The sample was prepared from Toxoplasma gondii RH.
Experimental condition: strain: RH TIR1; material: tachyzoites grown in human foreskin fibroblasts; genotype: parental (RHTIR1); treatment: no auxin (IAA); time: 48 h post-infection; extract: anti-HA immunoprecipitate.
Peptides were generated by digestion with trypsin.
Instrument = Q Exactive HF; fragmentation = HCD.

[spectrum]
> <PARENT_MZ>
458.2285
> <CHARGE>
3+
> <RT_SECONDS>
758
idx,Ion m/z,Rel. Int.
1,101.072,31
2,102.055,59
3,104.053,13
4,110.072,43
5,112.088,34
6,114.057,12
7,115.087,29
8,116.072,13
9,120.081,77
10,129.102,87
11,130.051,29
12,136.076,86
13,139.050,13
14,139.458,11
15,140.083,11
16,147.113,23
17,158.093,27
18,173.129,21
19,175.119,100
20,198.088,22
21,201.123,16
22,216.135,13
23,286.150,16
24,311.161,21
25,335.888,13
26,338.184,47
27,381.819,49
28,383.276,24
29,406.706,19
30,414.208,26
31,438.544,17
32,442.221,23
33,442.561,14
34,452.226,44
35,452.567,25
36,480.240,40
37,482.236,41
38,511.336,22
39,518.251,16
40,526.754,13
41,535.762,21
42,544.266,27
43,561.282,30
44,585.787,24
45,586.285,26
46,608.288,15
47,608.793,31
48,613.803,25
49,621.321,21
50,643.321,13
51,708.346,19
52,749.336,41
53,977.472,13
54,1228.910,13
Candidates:
* (ac)-SRQFSSRSGYR (99%)
PTMs: acetylation on the N-terminus
Chemical formula: C57H89N21O19
Precursor error: -0.5 ppm
Intensity explained: 55%
From protein: Keratin, type II cytoskeletal 1 (KRT1, P04264)
Organism: Homo sapiens
Measured neutral mass: 1371.664 Da
Fragment assignments: imm(Q) at 101.072 | a1 at 102.055 | imm(R-NH3) at 112.088 | imm(F) at 120.081 | b1 at 130.051 | imm(Y) at 136.076 | y1-NH3 at 158.093 | y1 at 175.119 | b2 at 286.150 | y5-NH3²⁺ at 311.161 | y2 at 338.184 | y7²⁺ at 406.706 | b3 at 414.208 | precursor-H2O³⁺ at 452.226 | y8²⁺ at 480.240 | y4 at 482.236 | b9²⁺ at 518.251 | y9-NH3²⁺ at 535.762 | y9²⁺ at 544.266 | b4 at 561.282 | y10-NH3²⁺ at 613.803 | y5-NH3 at 621.321 | y6-NH3 at 708.346